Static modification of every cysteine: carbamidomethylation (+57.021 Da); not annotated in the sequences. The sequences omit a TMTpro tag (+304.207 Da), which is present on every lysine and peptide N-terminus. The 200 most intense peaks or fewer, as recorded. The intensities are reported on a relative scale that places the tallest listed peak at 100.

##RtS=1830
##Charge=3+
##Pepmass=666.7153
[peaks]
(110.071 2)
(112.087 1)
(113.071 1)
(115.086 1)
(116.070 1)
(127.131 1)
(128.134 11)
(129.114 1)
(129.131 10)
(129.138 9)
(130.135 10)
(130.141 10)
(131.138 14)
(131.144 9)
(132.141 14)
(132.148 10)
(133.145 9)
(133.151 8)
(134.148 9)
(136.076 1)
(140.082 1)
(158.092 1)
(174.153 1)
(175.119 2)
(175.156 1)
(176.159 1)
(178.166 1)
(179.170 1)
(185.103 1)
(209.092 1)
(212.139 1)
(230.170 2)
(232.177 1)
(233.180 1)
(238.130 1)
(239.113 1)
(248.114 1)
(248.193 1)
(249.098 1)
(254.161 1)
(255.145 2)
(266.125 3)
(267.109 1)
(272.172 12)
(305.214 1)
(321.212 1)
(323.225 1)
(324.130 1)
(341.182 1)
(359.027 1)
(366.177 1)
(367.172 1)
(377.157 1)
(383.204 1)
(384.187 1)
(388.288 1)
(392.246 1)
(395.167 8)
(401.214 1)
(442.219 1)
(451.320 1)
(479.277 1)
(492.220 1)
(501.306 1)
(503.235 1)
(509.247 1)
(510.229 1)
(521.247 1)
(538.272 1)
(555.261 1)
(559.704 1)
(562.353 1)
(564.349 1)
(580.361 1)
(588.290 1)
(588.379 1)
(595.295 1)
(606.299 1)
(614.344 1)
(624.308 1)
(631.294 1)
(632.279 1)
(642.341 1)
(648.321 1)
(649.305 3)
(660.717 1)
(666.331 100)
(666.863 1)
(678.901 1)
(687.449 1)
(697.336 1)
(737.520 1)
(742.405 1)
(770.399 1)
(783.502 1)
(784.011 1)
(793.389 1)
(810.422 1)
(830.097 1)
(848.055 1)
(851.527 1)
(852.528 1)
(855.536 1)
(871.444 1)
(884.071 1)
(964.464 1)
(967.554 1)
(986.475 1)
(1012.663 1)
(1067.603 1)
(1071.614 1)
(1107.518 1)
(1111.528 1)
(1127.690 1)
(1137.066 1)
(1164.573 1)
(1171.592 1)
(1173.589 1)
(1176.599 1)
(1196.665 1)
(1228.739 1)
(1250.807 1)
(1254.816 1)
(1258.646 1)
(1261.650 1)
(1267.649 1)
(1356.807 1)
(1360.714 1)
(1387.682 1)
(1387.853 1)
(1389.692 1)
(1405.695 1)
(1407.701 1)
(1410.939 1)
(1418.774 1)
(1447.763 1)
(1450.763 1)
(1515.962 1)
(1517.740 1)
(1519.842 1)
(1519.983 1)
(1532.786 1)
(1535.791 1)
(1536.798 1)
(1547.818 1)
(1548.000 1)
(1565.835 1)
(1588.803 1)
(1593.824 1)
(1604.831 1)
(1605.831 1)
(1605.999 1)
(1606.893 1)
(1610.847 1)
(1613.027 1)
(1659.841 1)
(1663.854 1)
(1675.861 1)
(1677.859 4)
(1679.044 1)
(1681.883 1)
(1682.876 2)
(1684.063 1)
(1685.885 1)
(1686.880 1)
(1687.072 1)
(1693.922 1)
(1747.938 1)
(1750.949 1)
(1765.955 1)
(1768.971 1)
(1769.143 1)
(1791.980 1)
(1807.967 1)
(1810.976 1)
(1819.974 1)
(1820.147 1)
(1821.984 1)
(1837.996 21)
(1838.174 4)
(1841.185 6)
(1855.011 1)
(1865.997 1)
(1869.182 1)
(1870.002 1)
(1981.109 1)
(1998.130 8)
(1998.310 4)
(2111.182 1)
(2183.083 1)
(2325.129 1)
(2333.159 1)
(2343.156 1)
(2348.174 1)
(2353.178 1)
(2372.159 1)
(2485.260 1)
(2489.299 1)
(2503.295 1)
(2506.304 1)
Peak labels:
  451.32 y1 +K
  580.36 y2 +E
  1012.66 y3 +K
  1606.89 y8
  392.25 b1 +S
  479.28 b2 +S
  986.48 b6
  1418.77 b7 +K
  1547.82 b8 +E
  562.35 y2-H2O
  660.72 prec-H2O(3+)
  1998.13 prec
  136.08 immonium Y
  305.21 whole tag
  127.13 reporter ion
  128.13 reporter ion
  129.13 reporter ion
  129.14 reporter ion
  130.14 reporter ion
  130.14 reporter ion
  131.14 reporter ion
  131.14 reporter ion
  132.14 reporter ion
  132.15 reporter ion
  133.15 reporter ion
  133.15 reporter ion
  134.15 reporter ion
Leading candidate: SSSQEYKEK (90%)
Formula: C69[13C]21H147N15[15N]6O28
Calculated mass: 1997.1251 Da
Mass error: -0.5 ppm
Backbone bonds with an ion: 5 of 8

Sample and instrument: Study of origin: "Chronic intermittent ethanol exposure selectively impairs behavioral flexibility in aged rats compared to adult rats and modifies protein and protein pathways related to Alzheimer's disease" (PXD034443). Taxonomy: Rattus norvegicus. The sample: material: hippocampus; time: aged (70 weeks old at start); tmt mix: ethanol gavage and water gavage rats; fraction: 17. Protease: trypsin. The mass spectrometer used for acquisition was Q Exactive HF.